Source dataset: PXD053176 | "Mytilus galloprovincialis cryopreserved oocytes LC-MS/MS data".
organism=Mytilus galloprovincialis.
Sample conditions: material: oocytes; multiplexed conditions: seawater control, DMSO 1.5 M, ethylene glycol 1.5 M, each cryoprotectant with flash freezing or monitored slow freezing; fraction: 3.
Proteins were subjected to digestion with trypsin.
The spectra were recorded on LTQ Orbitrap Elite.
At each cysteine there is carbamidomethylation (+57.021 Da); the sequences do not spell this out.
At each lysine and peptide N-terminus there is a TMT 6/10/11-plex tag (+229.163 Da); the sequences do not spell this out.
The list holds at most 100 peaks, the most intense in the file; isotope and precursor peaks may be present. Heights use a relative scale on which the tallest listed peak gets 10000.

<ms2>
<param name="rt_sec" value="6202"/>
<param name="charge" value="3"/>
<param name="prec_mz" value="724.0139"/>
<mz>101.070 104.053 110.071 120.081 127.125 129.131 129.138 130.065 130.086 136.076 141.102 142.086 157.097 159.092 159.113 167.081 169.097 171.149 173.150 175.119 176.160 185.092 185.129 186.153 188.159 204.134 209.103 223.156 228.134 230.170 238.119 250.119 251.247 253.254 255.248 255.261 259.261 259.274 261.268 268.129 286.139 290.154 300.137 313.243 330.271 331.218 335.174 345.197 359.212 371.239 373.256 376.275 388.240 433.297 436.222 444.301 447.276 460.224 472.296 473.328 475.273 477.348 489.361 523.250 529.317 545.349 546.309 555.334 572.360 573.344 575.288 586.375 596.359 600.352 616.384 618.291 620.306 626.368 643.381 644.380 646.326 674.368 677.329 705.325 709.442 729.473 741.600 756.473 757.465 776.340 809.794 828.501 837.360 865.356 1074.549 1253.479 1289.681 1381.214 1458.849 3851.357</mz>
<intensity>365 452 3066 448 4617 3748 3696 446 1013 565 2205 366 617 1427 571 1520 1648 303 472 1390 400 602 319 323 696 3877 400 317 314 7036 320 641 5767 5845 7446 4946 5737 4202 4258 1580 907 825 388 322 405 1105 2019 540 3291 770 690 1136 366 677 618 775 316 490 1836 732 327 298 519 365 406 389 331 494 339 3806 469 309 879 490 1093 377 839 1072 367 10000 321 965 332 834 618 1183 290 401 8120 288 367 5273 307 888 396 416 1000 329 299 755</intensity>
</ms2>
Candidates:
- DDGTSCWSDAHIYGK - 0.90
Monoisotopic mass: 2169.0203 Da
Matched intensity: 21%
Bonds covered: 9 of 14
Organism: Mytilus galloprovincialis
Precursor neutral mass: 2169.020 Da
Residues the ladder does not order: G3-T4, W7-H11
Identified fragments: [(376.275, "y1"), (433.297, "y2"), (596.359, "y3"), (709.442, "y4"), (345.197, "b1"), (460.224, "b2"), (618.291, "b4"), (705.325, "b5"), (865.356, "b6"), (677.329, "a5"), (837.360, "a6"), (110.071, "H immonium"), (136.076, "Y immonium"), (159.092, "W immonium"), (230.170, "cleaved tag"), (127.125, "tag reporter"), (129.131, "tag reporter"), (129.138, "tag reporter")]